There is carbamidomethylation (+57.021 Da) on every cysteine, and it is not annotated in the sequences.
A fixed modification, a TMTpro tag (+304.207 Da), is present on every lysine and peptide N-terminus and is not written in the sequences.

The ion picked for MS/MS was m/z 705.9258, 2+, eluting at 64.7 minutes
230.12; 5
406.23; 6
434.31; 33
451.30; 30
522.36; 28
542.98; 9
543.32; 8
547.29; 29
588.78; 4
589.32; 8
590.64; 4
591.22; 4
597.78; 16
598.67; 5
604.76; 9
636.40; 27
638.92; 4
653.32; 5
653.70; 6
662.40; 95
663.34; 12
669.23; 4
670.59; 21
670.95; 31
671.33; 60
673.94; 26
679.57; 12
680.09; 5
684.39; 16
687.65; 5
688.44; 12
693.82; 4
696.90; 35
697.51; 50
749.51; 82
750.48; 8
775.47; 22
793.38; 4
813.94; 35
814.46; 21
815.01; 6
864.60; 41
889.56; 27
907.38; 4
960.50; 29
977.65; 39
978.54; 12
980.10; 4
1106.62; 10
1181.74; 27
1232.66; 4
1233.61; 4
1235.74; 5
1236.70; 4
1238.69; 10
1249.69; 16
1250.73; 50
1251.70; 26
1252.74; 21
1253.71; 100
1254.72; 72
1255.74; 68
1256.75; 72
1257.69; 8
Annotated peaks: y1 (451.30), y2 (522.36), y3 (636.40), y4 (749.51), y5 (864.60), y6 (977.65), b1 (434.31), b2 (547.29), b3 (662.40), b4 (775.47), b5 (889.56), b6 (960.50), a1 (406.23), parent-H2O++ (696.90), b3 iso1 (663.34), y4 iso1 (750.48), y6 iso1 (978.54)
Rank 1: ELDLNAK [almost certain]
Modified residues: only the fixed ones | Chemical formula: C50[13C]14H109N11[15N]4O19 | Monoisotopic mass: 1409.8375 Da | Matched intensity: 38% | Bond coverage: 6 of 6 | Protein's organism: Streptomyces formicae

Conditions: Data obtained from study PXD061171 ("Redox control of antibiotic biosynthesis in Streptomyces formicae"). In terms of species, the sample is from Streptomyces formicae. Experimental condition: material: whole-cell biomass; medium: SFM agar; time: 5 days growth. The digesting enzyme was trypsin. Spectra were recorded on Orbitrap Eclipse using CID fragmentation. Fragment m/z values are accurate only to about 0.5.